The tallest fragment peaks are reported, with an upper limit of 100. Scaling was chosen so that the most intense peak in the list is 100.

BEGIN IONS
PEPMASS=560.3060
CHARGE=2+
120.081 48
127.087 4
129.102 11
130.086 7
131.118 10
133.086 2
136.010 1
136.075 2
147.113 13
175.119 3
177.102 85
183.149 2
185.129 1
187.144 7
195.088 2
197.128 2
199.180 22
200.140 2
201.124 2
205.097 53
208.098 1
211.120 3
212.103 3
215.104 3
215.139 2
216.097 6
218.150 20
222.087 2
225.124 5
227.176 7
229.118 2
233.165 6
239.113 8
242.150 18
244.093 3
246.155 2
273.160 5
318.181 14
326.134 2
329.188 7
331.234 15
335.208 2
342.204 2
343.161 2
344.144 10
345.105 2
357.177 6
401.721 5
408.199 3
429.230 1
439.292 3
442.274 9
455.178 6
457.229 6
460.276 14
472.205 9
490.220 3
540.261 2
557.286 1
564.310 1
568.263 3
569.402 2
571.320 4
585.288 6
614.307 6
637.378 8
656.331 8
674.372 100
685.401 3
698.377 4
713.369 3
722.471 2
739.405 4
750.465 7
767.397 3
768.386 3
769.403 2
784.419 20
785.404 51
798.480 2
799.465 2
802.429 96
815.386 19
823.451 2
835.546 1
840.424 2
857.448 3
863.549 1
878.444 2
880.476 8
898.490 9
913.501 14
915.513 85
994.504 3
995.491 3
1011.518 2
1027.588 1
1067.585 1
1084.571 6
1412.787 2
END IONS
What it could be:
  GFLQDVEIAK (confident)
Molecular formula: C51H82N12O16; Monoisotopic mass: 1118.5972 Da; Explained intensity: 72%; Bond coverage: 7 of 9; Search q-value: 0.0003; Source protein: ATP synthase subunit alpha (atpA, Q9HT18); Position in protein: 455-464; Observed mass: 1118.597 Da
Matched peaks: 120.08 is imm(F) | 129.10 is y1-H2O | 130.09 is y1-NH3 | 147.11 is y1 | 177.10 is a2 | 185.13 is int(IA) | 200.14 is y2-H2O | 201.12 is y2-NH3 | 205.10 is b2 | 215.10 is int(DV) | 216.10 is int(QD-CO) | 218.15 is y2 | 229.12 is int(VE) | 242.15 is int(LQ) | 244.09 is int(QD) | 318.18 is b3 | 326.13 is int(DVE-H2O) | 331.23 is y3 | 342.20 is int(VEI) | 343.16 is int(QDV) | 344.14 is int(DVE) | 357.18 is int(LQD) | 401.72 is y7^2 | 457.23 is int(DVEI) | 460.28 is y4 | 472.21 is int(QDVE) | 674.37 is y6 | 784.42 is y7-H2O | 785.40 is y7-NH3 | 802.43 is y7 | 898.49 is y8-NH3 | 915.51 is y8

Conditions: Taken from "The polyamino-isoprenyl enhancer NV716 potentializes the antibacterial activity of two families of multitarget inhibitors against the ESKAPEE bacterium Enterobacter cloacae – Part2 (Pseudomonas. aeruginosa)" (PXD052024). Source organism: Pseudomonas aeruginosa BWHPSA046. For digestion, trypsin was used. The peptides were measured on Q Exactive Plus. Where isotope peaks gave a fragment's charge, it was converted to its singly charged m/z.